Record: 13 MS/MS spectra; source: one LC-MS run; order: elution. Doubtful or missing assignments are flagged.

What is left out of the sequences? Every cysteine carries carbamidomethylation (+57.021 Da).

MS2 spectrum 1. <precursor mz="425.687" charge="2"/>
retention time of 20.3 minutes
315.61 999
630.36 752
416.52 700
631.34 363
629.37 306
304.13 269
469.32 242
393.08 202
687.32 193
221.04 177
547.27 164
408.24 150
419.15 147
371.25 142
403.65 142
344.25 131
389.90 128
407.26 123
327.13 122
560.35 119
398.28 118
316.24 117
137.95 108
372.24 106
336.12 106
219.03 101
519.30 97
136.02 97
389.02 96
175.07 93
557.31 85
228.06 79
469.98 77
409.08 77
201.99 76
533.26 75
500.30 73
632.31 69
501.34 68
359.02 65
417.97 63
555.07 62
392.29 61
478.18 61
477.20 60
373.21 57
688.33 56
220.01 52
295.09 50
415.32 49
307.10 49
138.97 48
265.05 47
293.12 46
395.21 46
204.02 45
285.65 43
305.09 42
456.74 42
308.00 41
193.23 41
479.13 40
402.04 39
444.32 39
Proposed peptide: YGPNN[Deamidated]ER, 0.90; else YGPN[Deamidated]NER, 0.05
Positional isomers that this scan does not fully resolve.
Matched intensity: 48% | Precursor neutral mass: 849.359 Da
Marked peaks (best match):
  175.07 y1
  221.04 b2
  304.13 y2
  315.61 y5++
  344.25 y6++
  416.52 p-H2O++
  419.15 y3
  533.26 y4
  547.27 b5
  630.36 y5
  631.34 y5 isotope
  687.32 y6
  688.33 y6 isotope

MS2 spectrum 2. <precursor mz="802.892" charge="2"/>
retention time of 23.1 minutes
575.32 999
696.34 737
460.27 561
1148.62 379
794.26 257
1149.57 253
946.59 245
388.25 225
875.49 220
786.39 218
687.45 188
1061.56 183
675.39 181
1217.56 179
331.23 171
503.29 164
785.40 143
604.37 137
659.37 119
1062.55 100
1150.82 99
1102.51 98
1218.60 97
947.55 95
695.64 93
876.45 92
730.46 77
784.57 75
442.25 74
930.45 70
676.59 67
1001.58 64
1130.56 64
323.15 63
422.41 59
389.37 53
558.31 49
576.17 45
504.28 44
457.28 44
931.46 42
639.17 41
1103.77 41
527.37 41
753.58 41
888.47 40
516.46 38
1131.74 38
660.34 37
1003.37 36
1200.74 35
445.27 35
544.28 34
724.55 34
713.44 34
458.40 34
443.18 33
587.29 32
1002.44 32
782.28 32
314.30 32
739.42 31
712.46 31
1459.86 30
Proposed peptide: VDNKSDAAEATN[Deamidated]GAIK, 0.99
Matched intensity: 63% | Precursor neutral mass: 1603.769 Da
Marked peaks:
  314.30 y3-NH3
  331.23 y3
  388.25 y4
  389.37 y4 isotope
  457.28 b4
  503.29 y5
  504.28 y5 isotope
  527.37 b5-NH3
  544.28 b5
  587.29 y6-NH3
  604.37 y6
  659.37 b6
  660.34 b6 isotope
  675.39 y7
  676.59 y7 isotope
  696.34 y14++
  712.46 b7-H2O
  713.44 b7-NH3
  730.46 b7
  753.58 y15++
  786.39 y8-H2O
  794.26 p-H2O++
  875.49 y9
  876.45 y9 isotope
  930.45 b9
  931.46 b9 isotope
  946.59 y10
  947.55 y10 isotope
  1001.58 b10
  1002.44 b10 isotope
  1061.56 y11
  1062.55 y11 isotope
  1102.51 b11
  1130.56 y12-H2O
  1131.74 y12-H2O isotope
  1148.62 y12
  1149.57 y12 isotope
  1217.56 b12
  1218.60 b12 isotope

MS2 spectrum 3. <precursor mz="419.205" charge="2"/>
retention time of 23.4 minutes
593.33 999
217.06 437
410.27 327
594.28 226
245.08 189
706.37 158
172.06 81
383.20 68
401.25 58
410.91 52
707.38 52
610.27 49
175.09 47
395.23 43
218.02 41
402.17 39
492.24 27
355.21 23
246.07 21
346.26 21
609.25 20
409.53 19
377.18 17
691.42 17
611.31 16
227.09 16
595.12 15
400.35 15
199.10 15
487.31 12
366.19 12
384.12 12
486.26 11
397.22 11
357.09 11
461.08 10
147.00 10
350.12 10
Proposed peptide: MITDTEK, 0.98
Matched intensity: 76% | Precursor neutral mass: 836.395 Da | Peptide ends: one end was not made by the enzyme
Marked peaks:
  217.06 a2
  245.08 b2
  346.26 b3
  410.27 p-H2O++
  492.24 y4
  593.33 y5
  594.28 y5 isotope
  706.37 y6
  707.38 y6 isotope

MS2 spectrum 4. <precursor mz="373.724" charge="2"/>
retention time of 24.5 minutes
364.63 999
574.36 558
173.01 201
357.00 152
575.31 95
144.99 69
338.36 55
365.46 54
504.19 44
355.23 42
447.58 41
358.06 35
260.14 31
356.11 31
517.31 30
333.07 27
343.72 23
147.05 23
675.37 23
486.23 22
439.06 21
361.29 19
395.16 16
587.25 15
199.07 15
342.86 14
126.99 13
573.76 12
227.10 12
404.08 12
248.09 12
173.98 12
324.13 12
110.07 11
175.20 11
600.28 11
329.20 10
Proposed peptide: ATGGVLTK, 0.99
Matched intensity: 75% | Precursor neutral mass: 745.433 Da | Peptide ends: one end was not made by the enzyme
Marked peaks:
  144.99 a2
  147.05 y1
  173.01 b2
  248.09 y2
  338.36 y7++
  364.63 p-H2O++
  517.31 y5
  574.36 y6
  575.31 y6 isotope
  600.28 b7
  675.37 y7

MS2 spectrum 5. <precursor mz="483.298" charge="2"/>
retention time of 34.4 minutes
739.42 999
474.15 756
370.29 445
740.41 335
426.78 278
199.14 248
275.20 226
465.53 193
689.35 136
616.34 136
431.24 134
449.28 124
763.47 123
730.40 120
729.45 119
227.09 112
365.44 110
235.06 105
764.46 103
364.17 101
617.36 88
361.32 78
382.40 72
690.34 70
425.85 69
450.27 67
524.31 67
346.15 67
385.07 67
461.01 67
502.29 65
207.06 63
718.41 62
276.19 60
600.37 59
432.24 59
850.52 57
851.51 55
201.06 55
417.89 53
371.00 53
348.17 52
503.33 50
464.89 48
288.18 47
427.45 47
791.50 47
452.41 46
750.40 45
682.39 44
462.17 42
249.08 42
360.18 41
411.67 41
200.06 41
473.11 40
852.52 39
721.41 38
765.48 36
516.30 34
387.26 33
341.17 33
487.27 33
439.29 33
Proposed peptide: IIGGTHVIR, 0.50; else LIGGTHVIR, 0.50
I/L variants: identical fragment masses.
Precursor neutral mass: 964.581 Da
Marked peaks (best match):
  199.14 a2
  227.09 b2
  288.18 y2
  341.17 b4
  370.29 y7++
  387.26 y3
  426.78 y8++
  474.15 p-H2O++
  524.31 y4
  682.39 y6
  721.41 y7-H2O
  739.42 y7
  740.41 y7 isotope
  763.47 a8
  791.50 b8

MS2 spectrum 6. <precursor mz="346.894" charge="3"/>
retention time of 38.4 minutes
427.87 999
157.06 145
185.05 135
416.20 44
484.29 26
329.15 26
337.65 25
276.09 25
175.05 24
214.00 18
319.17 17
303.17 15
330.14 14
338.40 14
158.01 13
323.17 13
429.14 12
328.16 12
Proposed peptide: ALGVKPVGAVK, 0.55
Precursor neutral mass: 1037.660 Da
Marked peaks:
  157.06 a2
  185.05 b2
  427.87 y9++
  484.29 y10++

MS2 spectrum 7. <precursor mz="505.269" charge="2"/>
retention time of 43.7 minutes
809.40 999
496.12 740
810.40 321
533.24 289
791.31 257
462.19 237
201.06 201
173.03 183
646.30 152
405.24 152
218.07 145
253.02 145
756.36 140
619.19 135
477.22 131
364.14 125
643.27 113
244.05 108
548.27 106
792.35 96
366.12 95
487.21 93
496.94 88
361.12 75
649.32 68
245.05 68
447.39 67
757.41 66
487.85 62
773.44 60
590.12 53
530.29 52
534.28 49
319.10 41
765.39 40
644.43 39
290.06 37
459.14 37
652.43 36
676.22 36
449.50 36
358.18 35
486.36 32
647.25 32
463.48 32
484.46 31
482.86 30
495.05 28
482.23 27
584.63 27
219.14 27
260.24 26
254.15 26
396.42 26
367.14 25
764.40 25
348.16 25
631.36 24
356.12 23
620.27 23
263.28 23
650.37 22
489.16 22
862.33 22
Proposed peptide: TVYLATADR, 0.99
Matched intensity: 65% | Precursor neutral mass: 1008.523 Da | Peptide ends: one end was not made by the enzyme
Marked peaks:
  173.03 a2
  201.06 b2
  290.06 y2
  361.12 y3
  364.14 b3
  405.24 y7++
  459.14 b4-H2O
  462.19 y4
  477.22 b4
  496.12 p-H2O++
  530.29 b5-H2O
  533.24 y5
  534.28 y5 isotope
  548.27 b5
  631.36 b6-H2O
  646.30 y6
  647.25 y6 isotope
  649.32 b6
  650.37 b6 isotope
  791.31 y7-H2O
  809.40 y7
  810.40 y7 isotope

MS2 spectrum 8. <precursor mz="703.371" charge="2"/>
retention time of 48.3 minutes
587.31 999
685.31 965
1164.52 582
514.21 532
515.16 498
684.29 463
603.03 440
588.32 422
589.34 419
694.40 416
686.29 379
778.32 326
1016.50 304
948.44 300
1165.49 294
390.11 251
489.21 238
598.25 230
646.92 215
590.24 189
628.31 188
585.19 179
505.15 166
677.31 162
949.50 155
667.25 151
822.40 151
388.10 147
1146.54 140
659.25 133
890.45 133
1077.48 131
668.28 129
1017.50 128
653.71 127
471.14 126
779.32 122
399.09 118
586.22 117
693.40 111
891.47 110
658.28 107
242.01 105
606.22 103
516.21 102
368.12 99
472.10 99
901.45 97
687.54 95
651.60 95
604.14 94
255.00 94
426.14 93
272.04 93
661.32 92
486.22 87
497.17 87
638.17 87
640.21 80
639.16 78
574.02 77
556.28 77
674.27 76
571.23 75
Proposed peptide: LKSEGLTATN[Deamidated]GWK, 0.99
Matched intensity: 33% | Precursor neutral mass: 1404.727 Da
Marked peaks:
  242.01 b2
  390.11 y3
  497.17 b5-H2O
  505.15 y4
  574.02 y11-H2O++
  606.22 y5
  628.31 b6
  646.92 y12++
  659.25 y6-H2O
  677.31 y6
  694.40 p-H2O++
  778.32 y7
  779.32 y7 isotope
  901.45 b9
  948.44 y9
  949.50 y9 isotope
  1016.50 b10
  1017.50 b10 isotope
  1077.48 y10
  1146.54 y11-H2O
  1164.52 y11
  1165.49 y11 isotope

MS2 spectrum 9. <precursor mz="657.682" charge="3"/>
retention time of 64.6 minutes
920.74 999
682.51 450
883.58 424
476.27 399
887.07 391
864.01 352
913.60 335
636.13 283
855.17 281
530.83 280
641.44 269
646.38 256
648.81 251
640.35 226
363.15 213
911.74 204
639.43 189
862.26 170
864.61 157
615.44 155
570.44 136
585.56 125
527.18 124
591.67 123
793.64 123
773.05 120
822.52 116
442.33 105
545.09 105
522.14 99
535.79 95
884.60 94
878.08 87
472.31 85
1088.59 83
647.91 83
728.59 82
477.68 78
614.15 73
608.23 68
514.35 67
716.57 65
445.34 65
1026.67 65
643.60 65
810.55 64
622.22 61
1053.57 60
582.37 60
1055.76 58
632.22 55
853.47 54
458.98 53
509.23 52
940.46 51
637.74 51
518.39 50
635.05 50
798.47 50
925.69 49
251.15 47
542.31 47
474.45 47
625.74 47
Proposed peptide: FTQSTHTITAPNRPSSIL, 0.75
Precursor neutral mass: 1970.024 Da
Marked peaks:
  442.33 y8++
  477.68 y9++
  509.23 b9++
  535.79 b10-H2O++
  545.09 b10++
  641.44 b12-H2O++
  728.59 b13++
  855.17 b16-H2O++
  862.26 y16++
  864.01 b16++
  883.58 y8
  884.60 y8 isotope
  920.74 b17++
  1055.76 y10
  1088.59 b10

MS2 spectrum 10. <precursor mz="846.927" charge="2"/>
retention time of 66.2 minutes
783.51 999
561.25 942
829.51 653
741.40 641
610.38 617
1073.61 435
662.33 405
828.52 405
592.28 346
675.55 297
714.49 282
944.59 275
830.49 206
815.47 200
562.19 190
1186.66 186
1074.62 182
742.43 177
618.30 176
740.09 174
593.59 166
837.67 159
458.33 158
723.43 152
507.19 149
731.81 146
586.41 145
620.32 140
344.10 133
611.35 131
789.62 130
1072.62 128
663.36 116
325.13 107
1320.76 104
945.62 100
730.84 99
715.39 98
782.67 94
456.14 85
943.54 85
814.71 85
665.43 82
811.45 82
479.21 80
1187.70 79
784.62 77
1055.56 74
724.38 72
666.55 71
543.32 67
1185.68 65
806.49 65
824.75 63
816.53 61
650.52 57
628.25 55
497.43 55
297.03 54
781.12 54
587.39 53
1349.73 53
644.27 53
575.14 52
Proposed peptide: DVEYIEDN[Deamidated]KQGILR, 0.90
Matched intensity: 39% | Precursor neutral mass: 1691.839 Da
Marked peaks:
  344.10 b3
  458.33 y4
  479.21 a4
  507.19 b4
  586.41 y5
  587.39 y5 isotope
  592.28 a5
  618.30 b10++
  620.32 b5
  675.55 y11++
  714.49 y6
  715.39 y6 isotope
  740.09 y12++
  789.62 y13++
  829.51 y7
  830.49 y7 isotope
  944.59 y8
  945.62 y8 isotope
  1055.56 y9-H2O
  1073.61 y9
  1074.62 y9 isotope
  1186.66 y10
  1187.70 y10 isotope
  1349.73 y11

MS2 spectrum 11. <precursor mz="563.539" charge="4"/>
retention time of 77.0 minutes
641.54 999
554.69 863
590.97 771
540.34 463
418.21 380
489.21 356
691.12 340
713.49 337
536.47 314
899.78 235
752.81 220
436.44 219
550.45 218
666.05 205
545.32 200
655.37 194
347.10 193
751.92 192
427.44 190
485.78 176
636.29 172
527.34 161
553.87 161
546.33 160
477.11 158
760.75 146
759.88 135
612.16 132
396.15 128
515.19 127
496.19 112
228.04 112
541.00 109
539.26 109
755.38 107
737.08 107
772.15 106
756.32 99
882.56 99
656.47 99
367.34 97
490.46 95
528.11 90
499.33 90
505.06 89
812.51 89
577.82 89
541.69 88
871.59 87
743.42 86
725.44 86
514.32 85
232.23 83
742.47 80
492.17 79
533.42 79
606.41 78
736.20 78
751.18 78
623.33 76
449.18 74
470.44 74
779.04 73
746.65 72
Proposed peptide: QAKDEGIEVTTAKFPFAAN[Deamidated]GR, 0.98
Matched intensity: 44% | Precursor neutral mass: 2250.127 Da
Marked peaks:
  232.23 y2
  347.10 y3
  367.34 y7++
  418.21 y4
  436.44 b8++
  485.78 b9++
  489.21 y5
  536.47 b10++
  540.34 y10++
  590.97 y11++
  612.16 b6-NH3 or b17+++
  636.29 y6
  641.54 y12++
  691.12 y13++
  742.47 b7
  755.38 y14++
  759.88 b14++
  871.59 b8

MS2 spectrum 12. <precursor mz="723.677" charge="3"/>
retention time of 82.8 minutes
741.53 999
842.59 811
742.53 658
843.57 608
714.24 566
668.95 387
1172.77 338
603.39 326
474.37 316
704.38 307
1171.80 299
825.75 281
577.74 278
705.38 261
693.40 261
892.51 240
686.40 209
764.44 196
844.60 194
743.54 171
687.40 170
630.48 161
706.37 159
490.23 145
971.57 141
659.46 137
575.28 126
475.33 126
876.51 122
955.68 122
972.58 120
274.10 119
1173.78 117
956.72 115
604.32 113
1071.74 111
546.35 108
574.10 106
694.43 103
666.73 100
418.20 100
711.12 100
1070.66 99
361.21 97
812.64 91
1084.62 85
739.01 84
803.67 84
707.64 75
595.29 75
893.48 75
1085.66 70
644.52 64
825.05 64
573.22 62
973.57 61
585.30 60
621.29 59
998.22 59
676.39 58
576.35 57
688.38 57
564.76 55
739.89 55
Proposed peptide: EMTKSDIEETIQAFQN[Deamidated]GAR, 0.55
Precursor neutral mass: 2168.009 Da
Marked peaks:
  418.20 y4
  490.23 b4
  546.35 y5
  603.39 y16+++
  630.48 b11-H2O++
  676.39 y6-NH3
  693.40 y6
  694.43 y6 isotope
  739.01 b13++
  764.44 y7
  803.67 b14-H2O++
  812.64 b14++
  876.51 b15++
  892.51 y8
  893.48 y8 isotope
  998.22 b18++

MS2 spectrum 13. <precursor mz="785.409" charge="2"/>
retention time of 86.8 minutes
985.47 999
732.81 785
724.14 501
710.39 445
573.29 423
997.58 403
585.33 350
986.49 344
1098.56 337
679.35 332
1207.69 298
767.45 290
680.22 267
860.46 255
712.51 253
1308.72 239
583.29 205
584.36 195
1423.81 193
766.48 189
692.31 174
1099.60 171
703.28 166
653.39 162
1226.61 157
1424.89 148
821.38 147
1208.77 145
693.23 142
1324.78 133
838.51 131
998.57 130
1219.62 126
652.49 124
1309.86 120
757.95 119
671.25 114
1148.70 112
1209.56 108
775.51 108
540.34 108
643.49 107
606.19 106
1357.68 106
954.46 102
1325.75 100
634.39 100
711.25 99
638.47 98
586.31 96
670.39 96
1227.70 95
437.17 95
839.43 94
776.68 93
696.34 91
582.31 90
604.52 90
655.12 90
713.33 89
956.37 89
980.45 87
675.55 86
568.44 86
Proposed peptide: VLMQLFQHPLTDQ, 0.99
Matched intensity: 52% | Precursor neutral mass: 1568.803 Da | Peptide ends: one end was not made by the enzyme
Marked peaks:
  573.29 y5
  585.33 b5
  586.31 b5 isotope
  679.35 y11++
  692.31 y6-H2O
  710.39 y6
  711.25 y6 isotope
  821.38 y7-NH3
  838.51 y7
  860.46 b7
  980.45 b8-NH3
  985.47 y8
  986.49 y8 isotope
  997.58 b8
  998.57 b8 isotope
  1098.56 y9
  1099.60 y9 isotope
  1207.69 b10
  1208.77 b10 isotope
  1226.61 y10
  1227.70 y10 isotope
  1308.72 b11
  1309.86 b11 isotope
  1357.68 y11
  1423.81 b12
  1424.89 b12 isotope

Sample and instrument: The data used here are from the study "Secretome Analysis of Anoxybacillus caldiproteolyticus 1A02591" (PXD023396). This sample is of Thermaerobacillus caldiproteolyticus origin. Culture supernatant after 12 h at 55°C in casein medium; proteins precipitated with TCA/acetone, denatured in guanidine-HCl, reduced, alkylated, trypsin digested, ZipTip C18 desalted; LC-MS/MS on LTQ Orbitrap Elite. Experimental condition: strain: 1A02591; material: culture supernatant (secretome); medium: casein medium (0.3% casein, 0.2% yeast extract, artificial seawater, pH 7.5); time: 12 h growth at 55°C; extract: TCA/acetone precipitated proteins, trypsin digest; genome: JAEILW000000000. Peptides were generated by digestion with trypsin. These are CID spectra acquired on LTQ Orbitrap Elite. Fragment masses are of low resolution, good to about 0.5 m/z.